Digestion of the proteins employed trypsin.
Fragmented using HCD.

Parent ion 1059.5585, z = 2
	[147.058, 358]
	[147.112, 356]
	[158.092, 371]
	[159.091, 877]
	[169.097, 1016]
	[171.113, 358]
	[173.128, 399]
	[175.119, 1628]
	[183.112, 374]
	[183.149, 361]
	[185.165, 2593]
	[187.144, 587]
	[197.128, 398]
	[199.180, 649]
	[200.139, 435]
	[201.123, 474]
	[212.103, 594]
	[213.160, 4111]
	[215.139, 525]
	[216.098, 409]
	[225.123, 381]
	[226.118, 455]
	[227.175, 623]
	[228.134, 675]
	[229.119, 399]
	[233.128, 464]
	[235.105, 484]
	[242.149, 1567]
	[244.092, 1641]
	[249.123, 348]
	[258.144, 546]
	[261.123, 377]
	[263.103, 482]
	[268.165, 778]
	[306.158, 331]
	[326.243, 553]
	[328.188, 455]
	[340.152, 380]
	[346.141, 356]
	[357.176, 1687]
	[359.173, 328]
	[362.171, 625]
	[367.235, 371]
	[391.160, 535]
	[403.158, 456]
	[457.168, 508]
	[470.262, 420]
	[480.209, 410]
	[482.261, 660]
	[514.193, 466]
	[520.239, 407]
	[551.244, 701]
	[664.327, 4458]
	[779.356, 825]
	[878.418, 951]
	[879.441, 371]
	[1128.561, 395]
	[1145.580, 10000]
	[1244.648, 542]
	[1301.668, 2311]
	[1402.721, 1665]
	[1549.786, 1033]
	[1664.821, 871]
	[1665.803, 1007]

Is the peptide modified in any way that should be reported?
Yes. To be listed: propionamide on C17.

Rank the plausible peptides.
* VLLQDFTGVPAVVDLAC(+71.04)MR (confidence 90%)

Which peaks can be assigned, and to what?
1145.580 y10+; 664.327 y5+; 213.160 b2+; 185.165 a2+; 1301.668 y12+; 357.176 int LQD; 1402.721 y13+; 244.092 int QD; 175.119 y1+; 242.149 int LQ; 1549.786 y14+; 169.097 int PA; 878.418 y7+; 1664.821 y15+; 779.356 y6+; 268.165 int VPA; 551.244 y4+; 482.261 int PAVVD; 199.180 int LL-CO; 227.175 int LL; 326.243 b3+; 258.144 int TGV; 1244.648 y11+; 391.160 int QDF; 263.103 int DF; 201.123 int DL-CO; 328.188 int VDL; 470.262 int LLQD; 480.209 y3+; 216.098 int QD-CO; 229.119 int DL; 197.128 int VP; 1128.561 y10-NH3+; 158.092 y1-NH3+; 367.235 int VPAV; 171.113 int AV; 249.123 int FT; 306.158 y2+; 359.173 int LAC(+71.04)

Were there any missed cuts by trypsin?
None present.

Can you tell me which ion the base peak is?
The identity of the m/z 1145.580 peak is y10+: the last 10 residues (PAVVDLACMR), charge 1+.

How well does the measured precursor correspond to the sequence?
Theoretical m/z = 1059.5579, thus error = +0.5 ppm.

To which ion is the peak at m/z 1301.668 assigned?
What appears at m/z 1301.668 is y12+, namely the last 12 residues (GVPAVVDLACMR), charge 1+.